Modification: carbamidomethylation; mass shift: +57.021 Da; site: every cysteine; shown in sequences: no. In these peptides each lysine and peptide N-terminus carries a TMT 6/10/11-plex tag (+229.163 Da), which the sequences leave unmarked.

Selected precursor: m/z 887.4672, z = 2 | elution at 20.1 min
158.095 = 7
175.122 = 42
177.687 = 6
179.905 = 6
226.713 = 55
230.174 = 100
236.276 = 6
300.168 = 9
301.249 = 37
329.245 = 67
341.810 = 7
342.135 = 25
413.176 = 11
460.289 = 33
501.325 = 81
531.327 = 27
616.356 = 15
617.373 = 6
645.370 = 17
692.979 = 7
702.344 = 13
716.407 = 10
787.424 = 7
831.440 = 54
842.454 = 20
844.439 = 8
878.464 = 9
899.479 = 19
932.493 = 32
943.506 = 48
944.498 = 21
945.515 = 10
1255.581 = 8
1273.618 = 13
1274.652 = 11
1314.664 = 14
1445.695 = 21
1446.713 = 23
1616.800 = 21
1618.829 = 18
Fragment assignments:
m/z 230.17: tag ion
m/z 501.33: y5
m/z 329.25: b1
m/z 831.44: b6
m/z 943.51: y9
m/z 175.12: y1
m/z 301.25: a1
m/z 460.29: b2
m/z 932.49: b7
m/z 531.33: b3
m/z 342.14: internal PED
m/z 1446.71: y14 M+1
m/z 1445.70: y14
m/z 944.50: y9 M+1
m/z 842.45: y8
m/z 645.37: b4
m/z 616.36: y6
m/z 1314.66: y13
m/z 1273.62: b10
m/z 413.18: internal PEDA
m/z 716.41: b5
m/z 945.52: y9 M+2
m/z 300.17: y3-17
m/z 878.46: p-18(2+)
m/z 158.10: y1-17
m/z 617.37: a4
Peptide: VMANADTPEDAIAAR
Reliability: 99%
Formula: C71[13C]4H125N20[15N]O26S | Calculated mass: 1772.8930 Da | Precursor mass error: +15.1 ppm | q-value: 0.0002 | Observed mass: 1772.920 Da

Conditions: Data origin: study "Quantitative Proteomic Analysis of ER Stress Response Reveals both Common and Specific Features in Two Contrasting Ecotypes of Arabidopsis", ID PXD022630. The sample is from Arabidopsis thaliana. Sample conditions: material: whole seedlings. The sample was digested using trypsin. Fragmentation was carried out by HCD, with Q Exactive as the instrument.